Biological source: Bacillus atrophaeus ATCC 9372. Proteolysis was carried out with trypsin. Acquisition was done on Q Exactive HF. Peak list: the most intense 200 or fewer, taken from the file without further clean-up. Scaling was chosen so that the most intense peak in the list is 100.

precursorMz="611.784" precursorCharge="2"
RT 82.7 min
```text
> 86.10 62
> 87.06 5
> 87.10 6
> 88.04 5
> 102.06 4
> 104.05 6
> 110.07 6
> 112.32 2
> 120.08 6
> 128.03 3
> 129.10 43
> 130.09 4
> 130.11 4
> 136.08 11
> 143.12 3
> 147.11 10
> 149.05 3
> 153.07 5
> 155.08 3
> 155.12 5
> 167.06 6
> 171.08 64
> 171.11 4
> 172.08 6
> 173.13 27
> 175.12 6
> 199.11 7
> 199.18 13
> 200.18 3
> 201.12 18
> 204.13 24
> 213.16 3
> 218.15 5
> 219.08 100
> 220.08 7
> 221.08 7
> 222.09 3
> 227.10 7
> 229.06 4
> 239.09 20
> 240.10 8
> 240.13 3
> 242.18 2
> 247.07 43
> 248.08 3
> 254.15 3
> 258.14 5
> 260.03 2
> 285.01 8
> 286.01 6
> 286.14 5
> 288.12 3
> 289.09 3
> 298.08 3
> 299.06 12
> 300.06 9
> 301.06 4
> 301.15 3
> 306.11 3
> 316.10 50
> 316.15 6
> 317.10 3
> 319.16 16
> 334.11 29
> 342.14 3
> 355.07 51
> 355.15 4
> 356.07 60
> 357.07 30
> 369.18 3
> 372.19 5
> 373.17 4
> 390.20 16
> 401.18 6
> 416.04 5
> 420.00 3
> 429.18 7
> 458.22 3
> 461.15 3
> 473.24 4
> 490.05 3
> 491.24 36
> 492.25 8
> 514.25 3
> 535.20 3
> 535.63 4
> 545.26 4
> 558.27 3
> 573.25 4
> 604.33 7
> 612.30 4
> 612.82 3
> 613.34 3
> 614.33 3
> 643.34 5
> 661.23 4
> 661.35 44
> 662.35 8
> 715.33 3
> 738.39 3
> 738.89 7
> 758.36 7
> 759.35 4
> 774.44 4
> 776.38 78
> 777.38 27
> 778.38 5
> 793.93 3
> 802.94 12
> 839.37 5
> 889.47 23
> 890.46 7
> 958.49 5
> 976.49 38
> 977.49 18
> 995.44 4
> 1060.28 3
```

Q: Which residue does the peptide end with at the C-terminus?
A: Lysine (K).

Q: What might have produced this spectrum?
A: DMSIDGITADGK 99%

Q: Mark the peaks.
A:
86.10,immonium L/I
87.10,immonium L/I 13C
88.04,a1+
104.05,immonium M
129.10,y1-H2O+
130.09,y1-NH3+
130.11,y1-H2O+ 13C
143.12,int(GI-CO)
147.11,y1+
171.11,int(GI)
173.13,int(SI-CO)
201.12,int(SI)
204.13,y2+
219.08,a2+
220.08,a2+ 13C
229.06,b2-H2O+
247.07,b2+
248.08,b2+ 13C
286.14,int(IDG)
288.12,int(TAD)
301.15,y3-H2O+
306.11,a3+
316.10,b3-H2O+
316.15,int(SID)
317.10,b3-H2O+ 13C
319.16,y3+
334.11,b3+
372.19,y4-H2O+
373.17,y4-NH3+
390.20,y4+
429.18,b4-H2O+
491.24,y5+
492.25,y5+ 13C
545.26,y11-H2O++
604.33,y6+
643.34,y7-H2O+
661.35,y7+
662.35,y7+ 13C
758.36,y8-H2O+
759.35,y8-NH3+
776.38,y8+
777.38,y8+ 13C
778.38,y8+ 13C2
889.47,y9+
958.49,y10-H2O+
976.49,y10+
977.49,y10+ 13C

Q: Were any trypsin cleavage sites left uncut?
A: No site was missed.

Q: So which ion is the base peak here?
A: m/z 219.08, ion a2+, the first 2 residues (DM), charge 1+, minus CO.

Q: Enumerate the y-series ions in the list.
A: y1, y2, y3, y4, y5, y6, y7, y8, y9 and y10.